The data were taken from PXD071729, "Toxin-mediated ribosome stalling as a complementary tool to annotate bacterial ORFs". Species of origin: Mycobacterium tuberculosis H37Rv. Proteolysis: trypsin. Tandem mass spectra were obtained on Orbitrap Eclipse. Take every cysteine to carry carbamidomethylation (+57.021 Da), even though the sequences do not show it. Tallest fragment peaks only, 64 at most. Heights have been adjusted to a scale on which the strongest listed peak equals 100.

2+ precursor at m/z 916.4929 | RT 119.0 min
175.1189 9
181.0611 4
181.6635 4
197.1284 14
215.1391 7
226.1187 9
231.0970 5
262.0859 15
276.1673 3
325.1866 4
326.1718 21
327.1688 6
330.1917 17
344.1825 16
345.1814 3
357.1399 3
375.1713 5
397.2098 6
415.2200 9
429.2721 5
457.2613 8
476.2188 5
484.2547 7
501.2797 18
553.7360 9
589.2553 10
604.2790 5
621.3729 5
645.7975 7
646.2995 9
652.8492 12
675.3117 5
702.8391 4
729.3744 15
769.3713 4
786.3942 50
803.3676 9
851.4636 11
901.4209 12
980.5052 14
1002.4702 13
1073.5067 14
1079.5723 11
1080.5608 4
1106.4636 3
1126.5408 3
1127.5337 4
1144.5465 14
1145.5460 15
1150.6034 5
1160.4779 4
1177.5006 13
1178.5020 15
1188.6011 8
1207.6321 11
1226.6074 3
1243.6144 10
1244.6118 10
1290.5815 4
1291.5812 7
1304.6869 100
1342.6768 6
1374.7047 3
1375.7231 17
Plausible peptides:
1. LTEIAPGAVETEFSLVR, 99%
Modifications: none | Elemental formula: C82H134N20O27 | Calculated mass: 1830.9727 Da | Mass error: -0.8 ppm | Bonds covered: 11 of 16 | Organism: Mycobacterium tuberculosis
Matched peaks:
- y12, 1304.6869
- b3-H2O, 326.1718
- y13, 1375.7231
- b3, 344.1825
- b2-H2O, 197.1284
- y8, 980.5052
- y12^2+, 652.8492
- y11, 1207.6321
- y9, 1079.5723
- y7, 851.4636
- y1, 175.1189
- internal APG, 226.1187
- internal TEIA, 415.2200
- b4, 457.2613
- b2, 215.1391
- y5, 621.3729
- a4, 429.2721
- y10, 1150.6034
- internal PGAV, 325.1866
Probable second peptide in the scan: NM(+15.99)ITGAAQMDGAILVVAATDGPMPQTR [z=3] - b2 262.0859, y2 276.1673, b3 375.1713, b4 476.2188, y4 501.2797, b6 604.2790, b7 675.3117, y6 729.3744, y7 786.3942, b8 803.3676, y8 901.4209, y9 1002.4702, y10 1073.5067, b11 1106.4636, y11 1144.5465, b12 1177.5006, y12 1243.6144, b13 1290.5815, y13 1342.6768